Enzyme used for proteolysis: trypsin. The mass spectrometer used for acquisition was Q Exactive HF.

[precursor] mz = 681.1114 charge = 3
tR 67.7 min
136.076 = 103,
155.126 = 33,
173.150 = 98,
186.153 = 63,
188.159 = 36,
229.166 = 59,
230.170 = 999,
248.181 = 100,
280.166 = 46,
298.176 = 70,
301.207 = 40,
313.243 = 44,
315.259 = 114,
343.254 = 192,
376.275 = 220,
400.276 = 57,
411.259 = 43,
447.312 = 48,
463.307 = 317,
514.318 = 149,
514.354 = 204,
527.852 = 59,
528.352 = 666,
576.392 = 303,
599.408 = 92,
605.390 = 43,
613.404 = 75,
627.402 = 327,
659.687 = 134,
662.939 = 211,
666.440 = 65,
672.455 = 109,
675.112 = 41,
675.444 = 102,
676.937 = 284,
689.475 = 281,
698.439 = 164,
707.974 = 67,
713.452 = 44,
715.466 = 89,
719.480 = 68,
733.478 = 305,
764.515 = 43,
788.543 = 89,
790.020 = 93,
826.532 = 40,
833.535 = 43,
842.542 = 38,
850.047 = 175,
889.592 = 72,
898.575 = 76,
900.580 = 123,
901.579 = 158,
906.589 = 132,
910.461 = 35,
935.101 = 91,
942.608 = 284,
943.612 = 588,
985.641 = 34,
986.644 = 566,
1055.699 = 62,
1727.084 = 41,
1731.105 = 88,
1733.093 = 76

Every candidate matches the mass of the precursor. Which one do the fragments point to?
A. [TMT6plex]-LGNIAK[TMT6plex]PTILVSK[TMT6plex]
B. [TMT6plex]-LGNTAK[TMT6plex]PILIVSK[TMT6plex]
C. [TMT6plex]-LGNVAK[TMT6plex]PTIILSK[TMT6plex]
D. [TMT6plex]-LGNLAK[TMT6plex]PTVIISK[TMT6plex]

[TMT6plex]-LGNLAK[TMT6plex]PTVIISK[TMT6plex] (D). b and y ions matched in the spectrum: 18 for A, 11 for B, 13 for C and 22 for D.

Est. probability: 99%
Interpreted peaks: intact tag 230.170 | b_6²⁺ 528.352 | y_7 986.644 | b_4 627.402 | y_2 463.307 | b_10²⁺ 733.478 | y_3 576.392 | b_9²⁺ 676.937 | y_4 689.475 | y_1 376.275 | b_1 343.254 | y_12²⁺ 850.047 | b_5 698.439 | b_3 514.318 | a_1 315.259 | y_8²⁺ 672.455 | p-NH3³⁺ 675.444 | b_11²⁺ 790.020 | a_4 599.408 | y_5 788.543 | y_6 889.592 | int(PTV) 298.176 | y_9²⁺ 707.974 | b_6 1055.699 | b_2 400.276 | int(PTV-H2O) 280.166 | int(PTVI) 411.259 | y_10²⁺ 764.515 | b_12²⁺ 833.535 | p-H2O³⁺ 675.112